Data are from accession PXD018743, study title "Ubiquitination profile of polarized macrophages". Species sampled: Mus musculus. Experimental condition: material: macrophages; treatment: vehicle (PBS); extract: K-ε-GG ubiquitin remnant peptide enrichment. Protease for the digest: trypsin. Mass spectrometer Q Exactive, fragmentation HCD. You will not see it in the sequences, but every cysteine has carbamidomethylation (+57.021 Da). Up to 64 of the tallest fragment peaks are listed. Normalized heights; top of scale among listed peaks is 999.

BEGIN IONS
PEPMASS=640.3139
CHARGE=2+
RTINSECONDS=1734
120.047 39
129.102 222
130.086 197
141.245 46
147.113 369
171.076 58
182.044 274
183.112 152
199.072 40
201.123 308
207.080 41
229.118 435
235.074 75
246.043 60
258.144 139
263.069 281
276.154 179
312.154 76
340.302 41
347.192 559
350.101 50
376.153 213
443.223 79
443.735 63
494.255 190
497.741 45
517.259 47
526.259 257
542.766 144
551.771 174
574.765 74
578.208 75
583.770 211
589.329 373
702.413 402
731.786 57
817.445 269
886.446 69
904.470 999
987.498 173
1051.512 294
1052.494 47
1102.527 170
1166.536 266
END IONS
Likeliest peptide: LDM[Oxidation]SDLK[GG]AEK 0.99
PTMs: oxidation on M3 and a diglycine remnant of ubiquitin on K7 | Molecular formula: C52H90N14O21S | Theoretical neutral mass: 1278.6126 Da | Precursor mass error: +0.5 ppm | Intensity explained: 82% | Precursor neutral mass: 1278.613 Da | Stretches of unproven order: none
Fragment ions:
mz,ion
147.113,y1
276.154,y2
347.192,y3
589.329,y4
702.413,y5
817.445,y6
904.470,y7
1051.512,y8
526.259,y8++
1166.536,y9
583.770,y9++
229.118,b2
376.153,b3
578.208,b5
129.102,y1-H2O
130.086,y1-NH3
258.144,y2-H2O
443.735,y7-H2O++
494.255,y8-CH4SO++
551.771,y9-CH4SO++
574.765,y9-H2O++
312.154,b3-CH4SO
201.123,a2
207.080,internal M[Oxidation]S-CO
235.074,internal M[Oxidation]S
263.069,internal DM[Oxidation]
350.101,internal DM[Oxidation]S
443.223,internal K[GG]AE